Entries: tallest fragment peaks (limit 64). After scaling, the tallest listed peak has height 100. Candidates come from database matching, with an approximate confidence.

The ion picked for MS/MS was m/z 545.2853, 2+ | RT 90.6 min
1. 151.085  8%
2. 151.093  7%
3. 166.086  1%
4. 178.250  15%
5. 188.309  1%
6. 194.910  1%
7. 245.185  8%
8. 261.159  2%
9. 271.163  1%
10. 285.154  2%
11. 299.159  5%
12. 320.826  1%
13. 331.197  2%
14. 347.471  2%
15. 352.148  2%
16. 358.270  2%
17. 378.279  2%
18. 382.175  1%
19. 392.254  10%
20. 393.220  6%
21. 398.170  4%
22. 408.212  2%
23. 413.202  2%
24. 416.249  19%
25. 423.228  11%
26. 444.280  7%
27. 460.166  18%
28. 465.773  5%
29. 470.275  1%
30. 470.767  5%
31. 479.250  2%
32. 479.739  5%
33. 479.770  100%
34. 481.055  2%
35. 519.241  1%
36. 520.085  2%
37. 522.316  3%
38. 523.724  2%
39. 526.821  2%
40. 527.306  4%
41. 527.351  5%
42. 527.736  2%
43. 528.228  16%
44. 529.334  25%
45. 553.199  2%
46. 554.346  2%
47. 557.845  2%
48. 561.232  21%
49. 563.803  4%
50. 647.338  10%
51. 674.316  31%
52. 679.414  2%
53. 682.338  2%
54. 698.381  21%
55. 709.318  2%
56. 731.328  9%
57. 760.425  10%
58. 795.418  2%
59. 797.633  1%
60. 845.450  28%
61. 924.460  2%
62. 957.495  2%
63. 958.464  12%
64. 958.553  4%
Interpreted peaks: y2 (245.19); internal-IGN (285.15); b3 (398.17); y4 (416.25); y5 (529.33); b4 (561.23); b5 (674.32); b8 (958.46)
Possible sequences: {"YYAYIGNIL": 0.99}
Mass error: +1.7 ppm
Intensity explained: 25%
Backbone bonds with an ion: 5 of 8
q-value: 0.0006
From protein: Cysteine and tyrosine-rich protein 1 (CYYR1, Q96J86)
Neutral mass: 1088.556 Da
Residues the ladder does not order: Y1-A3, G6-N7

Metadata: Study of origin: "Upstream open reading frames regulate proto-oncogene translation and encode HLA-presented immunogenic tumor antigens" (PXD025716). Organism(s): Homo sapiens. Conditions of this sample: material: CD34-enriched hematopoietic progenitor cells from mobilized blood; clinical group: benign (no hematological malignancy); extract: HLA class I peptides (W6/32 immunoaffinity); method: nano-LC-MS/MS, Orbitrap Fusion Lumos, CID, positive. No protease was used to prepare these peptides. The method of fragmentation was CID.